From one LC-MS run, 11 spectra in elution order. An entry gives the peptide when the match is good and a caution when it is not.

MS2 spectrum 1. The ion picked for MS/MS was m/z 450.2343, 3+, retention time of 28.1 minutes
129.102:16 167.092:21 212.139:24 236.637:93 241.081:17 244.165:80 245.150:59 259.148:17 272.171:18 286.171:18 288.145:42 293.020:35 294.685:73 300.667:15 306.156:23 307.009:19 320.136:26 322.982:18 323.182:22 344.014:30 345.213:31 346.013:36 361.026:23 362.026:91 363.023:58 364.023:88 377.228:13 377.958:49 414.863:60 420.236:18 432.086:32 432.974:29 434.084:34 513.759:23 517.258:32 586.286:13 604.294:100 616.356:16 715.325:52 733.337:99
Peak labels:
129.10,y1-H2O
244.17,y2
259.15,b4(2+)
306.16,b2-NH3
323.18,b2
345.21,y3
420.24,b3
513.76,y10(2+)
517.26,y5
586.29,y6-H2O
604.29,y6
616.36,b5
715.33,y7-H2O
733.34,y7
Candidate: K(cam)HPPVESGDTPK
Probability correct: 35%
Close rivals: (cam)-KHPPVESGDTPK 20%; KH(cam)PPVESGDTPK 20%
Localization is not certain.
Measured neutral mass: 1347.681 Da

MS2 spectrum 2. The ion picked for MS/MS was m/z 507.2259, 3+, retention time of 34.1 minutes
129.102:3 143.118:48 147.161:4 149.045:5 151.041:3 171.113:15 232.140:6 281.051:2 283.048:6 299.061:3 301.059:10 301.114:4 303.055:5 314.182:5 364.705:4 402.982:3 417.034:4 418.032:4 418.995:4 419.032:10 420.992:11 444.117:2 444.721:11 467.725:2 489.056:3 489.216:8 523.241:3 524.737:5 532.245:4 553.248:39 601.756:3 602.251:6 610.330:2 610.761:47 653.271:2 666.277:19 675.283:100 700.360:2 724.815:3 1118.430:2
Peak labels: no assignments
Candidate: unknown
Measured neutral mass: 1518.656 Da

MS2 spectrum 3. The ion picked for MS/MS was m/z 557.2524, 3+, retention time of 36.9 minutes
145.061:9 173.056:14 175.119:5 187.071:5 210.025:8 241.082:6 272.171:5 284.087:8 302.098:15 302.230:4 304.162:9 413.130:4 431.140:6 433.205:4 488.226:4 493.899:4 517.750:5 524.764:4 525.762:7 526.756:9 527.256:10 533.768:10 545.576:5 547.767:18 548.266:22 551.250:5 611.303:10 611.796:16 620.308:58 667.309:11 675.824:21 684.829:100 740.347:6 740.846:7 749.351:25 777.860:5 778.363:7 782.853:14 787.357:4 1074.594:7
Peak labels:
145.06,a2
173.06,b2
175.12,y1
187.07,GE internal
241.08,E(-h2o)E internal
284.09,b3-H2O
302.10,b3
304.16,y2
413.13,b4-H2O
431.14,b4
433.21,y3
547.77,y9-NH3(2+)
548.27,y9-NH3(2+) iso1
551.25,precursor-H2O(3+)
611.30,y10-H2O(2+)
611.80,y10-NH3(2+)
620.31,y10(2+)
675.82,y11-H2O(2+)
684.83,y11(2+)
740.35,y12-H2O(2+)
740.85,y12-H2O(2+) iso1
749.35,y12(2+)
777.86,y13(2+)
778.36,y13(2+) iso1
Candidate: DGEEQE(-h2o)EPRGKEER
Probability correct: 40%
Close rivals: DGEEQEE(-h2o)PRGKEER 40%
Localization is not certain.
Measured neutral mass: 1668.735 Da

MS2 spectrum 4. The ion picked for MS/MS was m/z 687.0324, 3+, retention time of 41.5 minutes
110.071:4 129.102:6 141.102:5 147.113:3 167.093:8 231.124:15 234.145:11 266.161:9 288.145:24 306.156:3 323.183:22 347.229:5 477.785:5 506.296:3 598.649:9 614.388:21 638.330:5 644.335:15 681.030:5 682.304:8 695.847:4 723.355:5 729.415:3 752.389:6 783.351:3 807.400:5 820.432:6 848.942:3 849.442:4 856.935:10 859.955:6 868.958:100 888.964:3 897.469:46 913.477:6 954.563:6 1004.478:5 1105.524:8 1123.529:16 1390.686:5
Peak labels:
110.07,imm(H)
129.10,y1-H2O
147.11,y1
234.15,y2
306.16,b2-NH3
323.18,b2
347.23,y3
477.79,y9(2+)
614.39,y6
644.34,y18(3+)
681.03,precursor-H2O(3+)
723.36,b13(2+)
729.42,y7
807.40,b15(2+)
820.43,y16(2+)
856.94,b16(2+)
859.96,y17-H2O(2+)
868.96,y17(2+)
913.48,b17(2+)
954.56,y9
1004.48,b9
1105.52,b10
Candidate: KH(cam)PPVESGDTPKDPAVISK
Probability correct: 45%
Close rivals: K(cam)HPPVESGDTPKDPAVISK 20%; (cam)-KHPPVESGDTPKDPAVISK 5%
Localization is not certain.
Measured neutral mass: 2058.075 Da

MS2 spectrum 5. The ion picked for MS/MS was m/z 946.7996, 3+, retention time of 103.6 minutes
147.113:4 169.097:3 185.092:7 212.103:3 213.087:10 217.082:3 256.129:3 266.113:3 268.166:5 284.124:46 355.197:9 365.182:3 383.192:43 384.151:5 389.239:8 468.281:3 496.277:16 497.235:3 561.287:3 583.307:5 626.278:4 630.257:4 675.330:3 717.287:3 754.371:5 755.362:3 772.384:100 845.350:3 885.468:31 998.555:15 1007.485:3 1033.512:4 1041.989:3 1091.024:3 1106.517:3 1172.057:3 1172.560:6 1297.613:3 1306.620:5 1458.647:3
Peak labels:
147.11,y1
169.10,PA internal
185.09,a2
212.10,PN internal
213.09,b2
256.13,a3
266.11,b3-H2O
268.17,PAV internal
284.12,b3
355.20,a4
365.18,b4-H2O
383.19,b4
384.15,PNGD internal
389.24,y3
468.28,a5
496.28,b5
497.24,PNGDL internal
561.29,y5
583.31,b6
626.28,PNGDLE internal
630.26,PSMAQD internal
675.33,y6
754.37,y7-H2O
755.36,y7-NH3
772.38,y7
885.47,y8
998.56,y9
1172.06,y23(2+)
1172.56,y23(2+) iso1
Candidate: DPAVISKSPSMAQDSGASE(-h2o)LLPNGDLEK
Probability correct: 5%
Close rivals: DPAVISKSPSMAQD(-h2o)SGASELLPNGDLEK 5%; DPAVISKS(-h2o)PSMAQDSGASELLPNGDLEK 5%; DPAVISKSPS(-h2o)MAQDSGASELLPNGDLEK 5%
Localization is not certain.
Measured neutral mass: 2837.377 Da

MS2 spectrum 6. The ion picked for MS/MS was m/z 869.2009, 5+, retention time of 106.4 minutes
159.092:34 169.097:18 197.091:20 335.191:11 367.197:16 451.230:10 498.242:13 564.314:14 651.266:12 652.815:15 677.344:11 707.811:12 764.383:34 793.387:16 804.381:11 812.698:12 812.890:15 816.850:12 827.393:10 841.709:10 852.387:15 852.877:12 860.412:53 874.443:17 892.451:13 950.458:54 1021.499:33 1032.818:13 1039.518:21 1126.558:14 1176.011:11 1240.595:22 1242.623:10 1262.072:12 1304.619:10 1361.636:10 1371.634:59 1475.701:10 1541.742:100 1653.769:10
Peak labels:
159.09,y3-H2O(2+)
335.19,y3
651.27,b11-H2O(2+)
652.82,y11(2+)
677.34,y6
707.81,b12-H2O(2+)
764.38,y7
816.85,b14(2+)
852.39,b15(2+)
950.46,y8
1021.50,y9
1304.62,y11
1361.64,y12
1475.70,y13
Candidate: NK(ac)HMNADTDYSIAEAAFNKGETAMTINGPWAWSNIDTSK
Probability correct: 15%
Close rivals: (ac)-NKHMNADTDYSIAEAAFNKGETAMTINGPWAWSNIDTSK 10%
Localization is not certain.
Measured neutral mass: 4340.968 Da

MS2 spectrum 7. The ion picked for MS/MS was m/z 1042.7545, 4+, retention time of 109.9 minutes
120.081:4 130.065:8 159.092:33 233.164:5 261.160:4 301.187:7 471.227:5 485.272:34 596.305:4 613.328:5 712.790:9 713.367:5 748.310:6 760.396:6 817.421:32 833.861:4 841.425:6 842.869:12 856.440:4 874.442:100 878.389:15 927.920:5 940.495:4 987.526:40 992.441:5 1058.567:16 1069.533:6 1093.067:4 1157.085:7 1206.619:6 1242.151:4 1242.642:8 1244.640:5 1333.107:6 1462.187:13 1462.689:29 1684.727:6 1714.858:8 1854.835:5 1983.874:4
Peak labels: no assignments
Candidate: unknown
Measured neutral mass: 4166.989 Da

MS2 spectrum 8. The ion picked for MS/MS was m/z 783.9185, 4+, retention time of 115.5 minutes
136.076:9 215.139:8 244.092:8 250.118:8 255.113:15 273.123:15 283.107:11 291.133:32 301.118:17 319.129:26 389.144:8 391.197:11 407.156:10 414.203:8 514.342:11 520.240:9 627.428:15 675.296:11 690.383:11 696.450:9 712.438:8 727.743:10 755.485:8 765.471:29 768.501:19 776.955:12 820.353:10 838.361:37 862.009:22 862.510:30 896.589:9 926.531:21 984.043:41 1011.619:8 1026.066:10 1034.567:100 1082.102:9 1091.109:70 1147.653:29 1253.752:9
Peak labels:
136.08,imm(Y)
215.14,LT internal
244.09,EN internal
291.13,a2
301.12,b2-H2O
319.13,b2
389.14,ENY-H2O internal
391.20,NYL internal
407.16,ENY internal
414.20,b3-H2O
520.24,LENY internal
675.30,b5
712.44,y14(2+)
727.74,y21(3+)
768.50,y8
776.96,y15(2+)
820.35,b6-H2O
838.36,b6
862.01,y17(2+)
862.51,y17(2+) iso1
896.59,y9
926.53,y18(2+)
984.04,y19(2+)
1011.62,y10
1034.57,y20(2+)
1082.10,y21-H2O(2+)
1091.11,y21(2+)
1147.65,y22(2+)
1253.75,y12
Candidate: (ac)-EFLENYLLTDEGLEAVNKDKPLGAVALK with an M+1 precursor
Probability correct: 70%
Measured neutral mass: 3131.645 Da (M+1 peak)

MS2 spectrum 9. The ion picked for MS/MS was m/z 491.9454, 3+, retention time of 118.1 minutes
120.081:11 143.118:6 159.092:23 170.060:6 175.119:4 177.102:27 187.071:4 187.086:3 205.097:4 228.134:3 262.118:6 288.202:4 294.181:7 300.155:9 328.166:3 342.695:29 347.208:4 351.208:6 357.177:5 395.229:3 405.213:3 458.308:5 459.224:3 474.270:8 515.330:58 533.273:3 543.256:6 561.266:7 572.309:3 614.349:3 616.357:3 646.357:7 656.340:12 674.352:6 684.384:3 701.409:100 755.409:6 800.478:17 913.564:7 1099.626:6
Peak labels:
120.08,imm(F)
143.12,imm(K(ac))
159.09,imm(W)
175.12,y1
177.10,a2
187.07,GE internal
187.09,b2-H2O
205.10,b2
228.13,GK(ac) internal
262.12,b3
288.20,y2
300.16,IGE internal
342.70,y5-NH3(2+)
351.21,y5(2+)
357.18,GIGE internal
458.31,y3
515.33,y4
533.27,a6
543.26,b6-H2O
561.27,b6
646.36,a7
656.34,b7-H2O
674.35,b7
684.38,y5-NH3
701.41,y5
755.41,b8-H2O
800.48,y6
913.56,y7
1099.63,y9
Candidate: GFGIGELVWGK(ac)LR
Probability correct: 90%
Mods: acetylation on K11 | Calculated mass: 1472.8140 Da | Cleavages seen: 10 of 12 | Measured neutral mass: 1472.814 Da

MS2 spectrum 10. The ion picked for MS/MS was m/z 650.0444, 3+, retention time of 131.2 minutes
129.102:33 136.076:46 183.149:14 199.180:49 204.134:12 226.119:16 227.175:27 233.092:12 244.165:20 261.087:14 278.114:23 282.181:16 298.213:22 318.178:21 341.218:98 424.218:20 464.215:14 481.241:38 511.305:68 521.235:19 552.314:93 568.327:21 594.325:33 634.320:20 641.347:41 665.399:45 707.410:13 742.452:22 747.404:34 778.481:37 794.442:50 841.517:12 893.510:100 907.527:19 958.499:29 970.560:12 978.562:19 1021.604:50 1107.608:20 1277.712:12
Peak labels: no assignments
Candidate: no peptide assigned
Measured neutral mass: 1947.111 Da

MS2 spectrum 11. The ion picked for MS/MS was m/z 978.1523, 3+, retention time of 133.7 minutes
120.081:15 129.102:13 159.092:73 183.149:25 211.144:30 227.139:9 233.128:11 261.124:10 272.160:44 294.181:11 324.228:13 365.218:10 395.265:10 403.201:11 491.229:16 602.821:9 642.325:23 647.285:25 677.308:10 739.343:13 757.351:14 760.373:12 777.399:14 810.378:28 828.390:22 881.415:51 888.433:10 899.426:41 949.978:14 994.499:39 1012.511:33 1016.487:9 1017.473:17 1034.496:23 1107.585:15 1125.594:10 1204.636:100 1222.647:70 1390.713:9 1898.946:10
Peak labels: no assignments
Candidate: no peptide assigned
Measured neutral mass: 2931.435 Da

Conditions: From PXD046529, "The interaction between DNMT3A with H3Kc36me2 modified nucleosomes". Derived from Homo sapiens. Recorded for this sample: material: recombinant DNMT3A1 (1-427) in complex with H3Kc36me2 nucleosomes; treatment: EDC/sulfo-NHS cross-linking; extract: gel bands above DNMT3A1 1-427, tryptic digest. The peptides come from proteins digested with trypsin. Data were collected on Orbitrap Fusion Lumos.